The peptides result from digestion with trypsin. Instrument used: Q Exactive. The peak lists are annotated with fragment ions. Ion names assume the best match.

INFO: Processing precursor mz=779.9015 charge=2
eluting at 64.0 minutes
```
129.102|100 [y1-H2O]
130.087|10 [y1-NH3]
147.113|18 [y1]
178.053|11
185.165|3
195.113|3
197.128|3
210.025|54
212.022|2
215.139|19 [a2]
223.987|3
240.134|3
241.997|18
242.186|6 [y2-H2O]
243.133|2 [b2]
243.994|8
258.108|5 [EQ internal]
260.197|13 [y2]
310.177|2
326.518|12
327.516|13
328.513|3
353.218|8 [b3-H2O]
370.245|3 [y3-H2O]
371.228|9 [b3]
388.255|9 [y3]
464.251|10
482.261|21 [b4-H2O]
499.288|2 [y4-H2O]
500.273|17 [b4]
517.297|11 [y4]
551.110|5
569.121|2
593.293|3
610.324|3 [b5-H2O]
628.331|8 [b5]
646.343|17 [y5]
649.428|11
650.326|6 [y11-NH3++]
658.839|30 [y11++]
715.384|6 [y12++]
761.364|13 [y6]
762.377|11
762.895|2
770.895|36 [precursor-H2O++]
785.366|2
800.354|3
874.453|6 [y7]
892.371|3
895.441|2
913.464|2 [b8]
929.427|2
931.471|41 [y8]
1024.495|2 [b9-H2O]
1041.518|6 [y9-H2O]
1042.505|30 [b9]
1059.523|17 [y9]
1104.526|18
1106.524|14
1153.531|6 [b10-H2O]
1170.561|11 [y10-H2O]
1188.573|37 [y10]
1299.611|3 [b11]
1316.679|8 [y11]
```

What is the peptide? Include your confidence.
ELKEQGLDEEQLK [near certain, 99%]

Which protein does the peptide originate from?
NAD(P)H-quinone oxidoreductase subunit U, chloroplastic (ndhU, Q84VQ4), residues 121 to 133 (other genes whose proteins hold it: 2).

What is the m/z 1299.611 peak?
m/z 1299.611 corresponds to b11, i.e. the first 11 residues (ELKEQGLDEEQ), charge 1+.